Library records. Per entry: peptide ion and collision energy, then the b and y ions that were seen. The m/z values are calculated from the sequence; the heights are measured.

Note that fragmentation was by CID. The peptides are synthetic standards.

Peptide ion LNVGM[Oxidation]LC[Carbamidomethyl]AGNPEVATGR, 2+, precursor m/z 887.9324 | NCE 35
327.203;2 b3
333.188;13 y3
384.224;1 b4
404.225;39 y4
422.220;1 y8(2+)
486.249;2 y10(2+)
503.294;14 y5
531.260;6 b5
622.806;1 y12(2+)
632.336;4 y6
644.344;11 b6
696.324;4 y13(2+)
724.835;10 y14(2+)
729.389;100 y7
774.369;39 y15(2+)
804.374;7 b7
831.390;5 y16(2+)
843.432;17 y8
875.411;8 b8
900.453;48 y9
932.433;6 b9
971.490;35 y10
1046.476;39 b10
1131.521;53 y11
1143.529;2 b11
1244.605;24 y12
1272.571;4 b12
1371.640;23 b13
1391.641;4 y13
1442.677;8 b14
1448.662;14 y14
1543.724;6 b15
1547.730;1 y15
1600.746;2 b16

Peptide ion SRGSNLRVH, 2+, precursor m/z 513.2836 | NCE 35
156.077;36 y1
244.140;22 b2
251.622;2 b5(2+)
255.145;10 y2
262.669;2 y4(2+)
301.162;6 b3
308.164;2 b6(2+)
319.690;2 y5(2+)
363.206;3 y6(2+)
386.215;100 b7(2+)
388.194;3 b4
391.717;8 y7(2+)
411.246;8 y3
435.749;28 b8(2+)
469.768;22 y8(2+)
502.237;39 b5
524.330;9 y4
615.321;13 b6
638.373;6 y5
725.405;9 y6
771.422;3 b7
782.427;63 y7
870.490;31 b8

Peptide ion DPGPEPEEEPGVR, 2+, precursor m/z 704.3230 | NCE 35
213.087;1 b2
270.108;2 b3
274.187;1 y2
331.209;1 y3
367.161;1 b4
408.198;1 y7(2+)
428.262;33 y4
456.725;19 y8(2+)
496.204;22 b5
521.246;1 y9(2+)
557.304;11 y5
569.772;19 y10(2+)
593.257;1 b6
598.283;55 y11(2+)
646.810;30 y12(2+)
686.347;25 y6
722.299;3 b7
815.389;3 y7
851.342;6 b8
912.442;100 y8
980.384;17 b9
1041.485;5 y9
1077.437;1 b10
1134.459;1 b11
1138.537;8 y10
1195.559;8 y11
1233.527;3 b12
1292.612;1 y12

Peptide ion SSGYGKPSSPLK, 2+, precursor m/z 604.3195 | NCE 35
175.071;1 b2
232.093;3 b3
260.197;2 y2
339.166;2 b7(2+)
357.250;13 y3
378.734;1 y7(2+)
395.156;6 b4
407.245;3 y8(2+)
426.198;2 b9(2+)
444.282;4 y4
452.178;5 b5
488.777;14 y9(2+)
517.287;50 y10(2+)
531.267;3 b11(2+)
531.314;3 y5
560.803;18 y11(2+)
580.273;13 b6
628.366;100 y6
677.325;5 b7
756.461;10 y7
764.357;2 b8
813.483;50 y8
851.389;11 b9
948.442;1 b10
976.546;4 y9
1033.568;8 y10
1061.526;16 b11
1120.600;1 y11